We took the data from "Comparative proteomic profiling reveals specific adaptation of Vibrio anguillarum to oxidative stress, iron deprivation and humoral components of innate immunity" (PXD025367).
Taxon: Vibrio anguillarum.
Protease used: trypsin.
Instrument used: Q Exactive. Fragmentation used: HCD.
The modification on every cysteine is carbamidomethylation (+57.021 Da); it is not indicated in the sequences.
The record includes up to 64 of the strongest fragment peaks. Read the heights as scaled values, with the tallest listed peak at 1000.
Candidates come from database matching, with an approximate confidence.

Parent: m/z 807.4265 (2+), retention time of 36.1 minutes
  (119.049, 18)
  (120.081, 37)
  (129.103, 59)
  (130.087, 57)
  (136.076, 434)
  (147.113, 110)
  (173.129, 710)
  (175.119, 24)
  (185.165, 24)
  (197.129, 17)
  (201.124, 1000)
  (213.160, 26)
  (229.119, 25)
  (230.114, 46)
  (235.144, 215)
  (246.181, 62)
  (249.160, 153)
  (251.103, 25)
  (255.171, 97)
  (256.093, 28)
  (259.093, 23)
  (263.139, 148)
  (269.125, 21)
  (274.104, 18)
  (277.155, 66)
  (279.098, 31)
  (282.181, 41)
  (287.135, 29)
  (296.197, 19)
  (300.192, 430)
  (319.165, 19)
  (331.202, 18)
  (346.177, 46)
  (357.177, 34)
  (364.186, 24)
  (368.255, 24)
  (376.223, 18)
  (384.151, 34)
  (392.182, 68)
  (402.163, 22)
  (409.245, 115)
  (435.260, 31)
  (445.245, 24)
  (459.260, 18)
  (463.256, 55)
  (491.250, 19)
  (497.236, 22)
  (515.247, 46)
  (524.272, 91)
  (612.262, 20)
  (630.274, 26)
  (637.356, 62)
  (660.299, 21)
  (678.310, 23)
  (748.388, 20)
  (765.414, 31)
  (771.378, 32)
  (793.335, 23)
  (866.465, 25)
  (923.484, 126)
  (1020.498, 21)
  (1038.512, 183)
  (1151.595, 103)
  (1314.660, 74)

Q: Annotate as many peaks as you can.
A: 129.103 (y1-18) | 130.087 (y1-17) | 136.076 (Imm-Y) | 147.113 (y1) | 173.129 (a2) | 185.165 (int(LV-28)) | 201.124 (b2) | 213.160 (int(LV)) | 229.119 (int(LD)) | 230.114 (int(TQ)) | 235.144 (int(VY-28)) | 246.181 (y2) | 249.160 (int(YL-28)) | 251.103 (int(DY-28)) | 256.093 (int(DGT-18)) | 263.139 (int(VY)) | 269.125 (int(GTQ-18)) | 274.104 (int(DGT)) | 277.155 (int(YL)) | 279.098 (int(DY)) | 282.181 (b3-18) | 287.135 (int(GTQ)) | 300.192 (b3) | 357.177 (int(QLD)) | 376.223 (int(LVY)) | 392.182 (int(YLD)) | 402.163 (int(DGTQ)) | 409.245 (y3) | 435.260 (a4) | 445.245 (b4-18) | 463.256 (b4) | 491.250 (int(VYLD)) | 524.272 (y4) | 637.356 (y5) | 748.388 (b7) | 765.414 (y6) | 866.465 (y7) | 923.484 (y8) | 1020.498 (y9-18) | 1038.512 (y9) | 1151.595 (y10) | 1314.660 (y11)

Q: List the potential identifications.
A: SLVYLDGTQLDYVK
Confidence: confident

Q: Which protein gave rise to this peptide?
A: Iron-binding protein IscA (iscA, A0A191W204), residues 68 to 81.